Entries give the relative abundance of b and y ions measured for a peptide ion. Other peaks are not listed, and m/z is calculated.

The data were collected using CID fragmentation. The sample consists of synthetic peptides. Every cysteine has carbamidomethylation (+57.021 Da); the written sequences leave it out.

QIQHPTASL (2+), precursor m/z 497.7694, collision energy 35
- 219.134 / 999 [y2]
- 432.222 / 983 [b8++]
- 776.405 / 406 [b7]
- 753.389 / 343 [y7]
- 625.330 / 297 [y6]
- 290.171 / 203 [y3]
- 242.150 / 187 [b2]
- 353.188 / 172 [b6++]
- 507.267 / 172 [b4]
- 863.437 / 172 [b8]
- 370.208 / 156 [b3]
- 388.706 / 125 [b7++]
- 705.368 / 94 [b6]
- 377.198 / 78 [y7++]
- 433.740 / 62 [y8++]
- 254.137 / 31 [b4++]
- 391.219 / 31 [y4]
- 604.320 / 16 [b5]
- 866.473 / 16 [y8]

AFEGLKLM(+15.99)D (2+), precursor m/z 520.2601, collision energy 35
- 821.407 / 999 [y7]
- 692.365 / 839 [y6]
- 484.742 / 589 [y8++]
- 453.741 / 579 [b8++]
- 219.113 / 390 [b2]
- 411.207 / 170 [y7++]
- 635.343 / 170 [y5]
- 348.155 / 160 [b3]
- 394.164 / 150 [y3]
- 759.440 / 110 [b7]
- 281.080 / 100 [y2]
- 646.356 / 80 [b6]
- 405.177 / 60 [b4]
- 906.475 / 50 [b8]
- 323.682 / 20 [b6++]
- 380.224 / 20 [b7++]
- 318.175 / 10 [y5++]
- 968.476 / 10 [y8]

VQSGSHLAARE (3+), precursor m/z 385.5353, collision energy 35
- 464.236 / 999 [y9++]
- 228.134 / 100 [b2]
- 528.265 / 60 [y10++]
- 420.720 / 40 [y8++]
- 446.236 / 40 [y4]
- 355.185 / 20 [b7++]
- 559.320 / 20 [y5]
- 298.643 / 10 [b6++]
- 375.199 / 10 [y3]

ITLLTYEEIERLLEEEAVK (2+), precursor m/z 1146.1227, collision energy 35
- 1587.899 / 999 [b13]
- 1716.942 / 629 [b14]
- 1474.815 / 420 [b12]
- 1975.027 / 360 [b16]
- 1361.731 / 350 [b11]
- 1845.984 / 340 [b15]
- 1086.615 / 280 [y9]
- 681.369 / 210 [b11++]
- 1457.785 / 190 [y12]
- 575.304 / 170 [y5]
- 704.346 / 150 [y6]
- 1039.057 / 120 [y17++]
- 1089.581 / 120 [y18++]
- 1586.827 / 120 [y13]
- 1749.891 / 120 [y14]
- 817.430 / 110 [y7]
- 1215.658 / 110 [y10]
- 1328.742 / 110 [y11]
- 930.514 / 100 [y8]
- 982.515 / 100 [y16++]
- 1850.938 / 100 [y15]
- 737.911 / 90 [b12++]
- 923.496 / 90 [b15++]
- 446.261 / 70 [y4]
- 858.975 / 70 [b14++]
- 793.917 / 50 [y13++]
- 794.453 / 50 [b13++]
- 875.449 / 50 [y14++]
- 925.973 / 50 [y15++]
- 963.503 / 50 [b8]
- 705.418 / 40 [b6]
- 834.461 / 40 [b7]
- 1023.536 / 40 [b17++]
- 441.307 / 30 [b4]
- 729.396 / 30 [y12++]
- 988.017 / 30 [b16++]
- 1073.070 / 30 [b18++]
- 1076.587 / 30 [b9]
- 1205.630 / 30 [b10]
- 1964.022 / 20 [y16]
- 664.875 / 10 [y11++]

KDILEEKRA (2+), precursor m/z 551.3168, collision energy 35
- 487.269 / 999 [y8++]
- 745.420 / 933 [y6]
- 858.504 / 922 [y7]
- 374.251 / 823 [y3]
- 632.336 / 746 [y5]
- 973.531 / 714 [y8]
- 429.756 / 604 [y7++]
- 503.294 / 483 [y4]
- 728.383 / 450 [b6]
- 506.793 / 373 [b8++]
- 357.213 / 209 [b3]
- 244.129 / 198 [b2]
- 470.297 / 176 [b4]
- 373.214 / 143 [y6++]
- 599.340 / 143 [b5]
- 856.477 / 110 [b7]
- 246.156 / 77 [y2]
- 316.672 / 22 [y5++]
- 428.742 / 22 [b7++]
- 252.150 / 11 [y4++]
- 300.174 / 11 [b5++]

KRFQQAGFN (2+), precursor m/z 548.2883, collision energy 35
- 482.262 / 999 [b8++]
- 688.389 / 340 [b5]
- 759.426 / 290 [b6]
- 816.448 / 210 [b7]
- 536.246 / 160 [y5]
- 408.188 / 140 [y4]
- 408.727 / 140 [b7++]
- 560.330 / 140 [b4]
- 280.129 / 130 [y2]
- 285.203 / 110 [b2]
- 963.516 / 110 [b8]
- 484.241 / 90 [y8++]
- 380.217 / 80 [b6++]
- 811.373 / 80 [y7]
- 432.272 / 70 [b3]
- 337.151 / 50 [y3]
- 664.305 / 50 [y6]
- 967.474 / 50 [y8]
- 344.698 / 40 [b5++]
- 280.669 / 20 [b4++]

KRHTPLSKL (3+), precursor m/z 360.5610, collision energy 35
- 474.791 / 999 [b8++]
- 279.186 / 545 [y5++]
- 557.366 / 454 [y5]
- 262.159 / 363 [b4++]
- 329.710 / 227 [y6++]
- 476.290 / 182 [y8++]
- 132.102 / 136 [y1]
- 422.262 / 91 [b3]
- 460.313 / 91 [y4]
- 523.310 / 91 [b4]
- 211.635 / 45 [b3++]
- 230.660 / 45 [y4++]
- 310.685 / 45 [b5++]
- 347.229 / 45 [y3]

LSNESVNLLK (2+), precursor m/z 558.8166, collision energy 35
- 673.424 / 999 [y6]
- 916.510 / 901 [y8]
- 444.209 / 731 [b4]
- 531.241 / 609 [b5]
- 487.324 / 585 [y4]
- 458.759 / 536 [y8++]
- 857.436 / 512 [b8]
- 293.700 / 414 [y5++]
- 802.467 / 414 [y7]
- 970.520 / 366 [b9]
- 201.123 / 341 [b2]
- 401.737 / 341 [y7++]
- 502.275 / 341 [y9++]
- 586.392 / 341 [y5]
- 260.197 / 292 [y2]
- 1003.542 / 219 [y9]
- 373.281 / 195 [y3]
- 630.309 / 171 [b6]
- 744.352 / 146 [b7]
- 315.166 / 73 [b3]

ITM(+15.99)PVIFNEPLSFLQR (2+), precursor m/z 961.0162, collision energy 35
- 1250.653 / 999 [y10]
- 860.499 / 669 [y7]
- 1559.858 / 659 [y13]
- 853.950 / 579 [y14++]
- 780.433 / 549 [y13++]
- 1103.584 / 400 [y9]
- 1363.737 / 370 [y11]
- 671.380 / 230 [b6]
- 989.541 / 210 [y8]
- 650.362 / 190 [y5]
- 1061.534 / 190 [b9]
- 558.296 / 140 [b5]
- 563.330 / 140 [y4]
- 818.448 / 110 [b7]
- 416.262 / 90 [y3]
- 932.491 / 90 [b8]
- 904.474 / 70 [y15++]
- 1271.670 / 60 [b11]
- 362.174 / 50 [b3]
- 1358.702 / 40 [b12]
- 1505.771 / 40 [b13]
- 1746.913 / 40 [b15]
- 303.178 / 20 [y2]
- 495.274 / 20 [y8++]
- 763.446 / 20 [y6]
- 1462.805 / 20 [y12]
- 1618.855 / 20 [b14]
- 682.372 / 10 [y11++]

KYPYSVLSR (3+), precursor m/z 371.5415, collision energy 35
- 426.237 / 999 [b7++]
- 262.151 / 954 [y2]
- 375.235 / 908 [y3]
- 639.314 / 522 [b5]
- 362.703 / 454 [y6++]
- 237.655 / 386 [y4++]
- 320.160 / 386 [b5++]
- 738.382 / 340 [b6]
- 175.119 / 318 [y1]
- 474.303 / 318 [y4]
- 188.121 / 295 [y3++]
- 492.761 / 227 [y8++]
- 552.282 / 159 [b4]
- 469.753 / 136 [b8++]
- 281.171 / 114 [y5++]
- 276.644 / 68 [b4++]
- 292.166 / 68 [b2]
- 561.336 / 68 [y5]
- 389.218 / 45 [b3]
- 411.229 / 23 [y7++]

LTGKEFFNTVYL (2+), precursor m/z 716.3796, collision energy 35
- 1137.594 / 999 [b10]
- 295.165 / 390 [y2]
- 650.832 / 390 [b11++]
- 569.301 / 170 [b10++]
- 676.366 / 140 [b6]
- 823.435 / 120 [b7]
- 1038.526 / 80 [b9]
- 609.324 / 70 [y5]
- 937.478 / 70 [b8]
- 519.766 / 60 [b9++]
- 756.393 / 50 [y6]
- 529.298 / 40 [b5]
- 659.838 / 40 [y11++]
- 1217.620 / 40 [y10]
- 495.281 / 30 [y4]
- 394.234 / 20 [y3]
- 400.255 / 20 [b4]
- 580.803 / 20 [y9++]
- 903.461 / 20 [y7]
- 1032.504 / 10 [y8]

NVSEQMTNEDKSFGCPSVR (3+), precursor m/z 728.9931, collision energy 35
- 986.430 / 999 [y17++]
- 675.324 / 120 [y6]
- 942.914 / 100 [y16++]
- 878.393 / 80 [y15++]
- 748.844 / 60 [y13++]
- 814.364 / 60 [y14++]
- 458.272 / 50 [y4]
- 698.320 / 40 [y12++]
- 682.293 / 30 [b12++]
- 864.354 / 30 [b15++]
- 576.777 / 20 [y10++]
- 618.303 / 20 [y5]
- 641.298 / 20 [y11++]
- 689.292 / 20 [b6]
- 755.828 / 20 [b13++]
- 784.338 / 20 [b14++]
- 790.340 / 20 [b7]
- 822.393 / 20 [y7]
- 909.425 / 20 [y8]
- 214.119 / 10 [b2]
- 411.700 / 10 [y7++]

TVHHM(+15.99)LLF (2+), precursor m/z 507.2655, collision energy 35
- 424.726 / 999 [b7++]
- 368.184 / 150 [b6++]
- 475.241 / 80 [b4]
- 735.361 / 70 [b6]
- 166.086 / 60 [y1]
- 848.445 / 60 [b7]
- 279.170 / 30 [y2]
- 813.408 / 30 [y6]
- 338.182 / 20 [b3]
- 407.207 / 20 [y6++]
- 622.277 / 10 [b5]